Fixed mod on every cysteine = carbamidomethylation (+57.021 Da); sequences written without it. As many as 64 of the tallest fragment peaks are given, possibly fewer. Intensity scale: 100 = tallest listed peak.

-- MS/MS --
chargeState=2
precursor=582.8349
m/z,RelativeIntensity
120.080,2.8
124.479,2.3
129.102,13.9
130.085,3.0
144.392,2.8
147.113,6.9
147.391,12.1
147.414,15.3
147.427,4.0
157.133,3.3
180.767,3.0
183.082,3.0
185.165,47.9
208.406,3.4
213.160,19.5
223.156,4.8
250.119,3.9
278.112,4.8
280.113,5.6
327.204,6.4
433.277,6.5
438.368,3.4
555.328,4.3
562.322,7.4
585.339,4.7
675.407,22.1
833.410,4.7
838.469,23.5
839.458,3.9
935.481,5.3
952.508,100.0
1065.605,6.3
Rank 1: VLNYIETGKK
ID confidence: near certain
Alternatives: nothing close
Modified residues: none | Molecular formula: C53H89N13O16 | Calculated mass: 1163.6550 Da | Bonds covered: 7 of 9 | Observed mass: 1163.655 Da
Marked peaks: 129.102 (y1-H2O); 130.085 (y1-NH3); 147.113 (y1); 185.165 (a2); 213.160 (b2); 250.119 (internal NY-CO); 278.112 (internal NY); 327.204 (b3); 433.277 (y4); 562.322 (y5); 585.339 (b5-H2O); 675.407 (y6); 838.469 (y7); 935.481 (y8-NH3); 952.508 (y8); 1065.605 (y9)

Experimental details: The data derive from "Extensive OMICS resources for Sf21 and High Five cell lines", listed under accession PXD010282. Species in the dataset: Spodoptera frugiperda and Trichoplusia ni. The sample: strain: High Five; material: cells; extract: tryptic peptides, high pH reversed-phase prefractionated; method: MaxQuant Andromeda peak list, HCD FTMS. The proteins had been digested by trypsin. Multiply charged fragments may be listed at their singly charged m/z, since the data were charge-deconvoluted.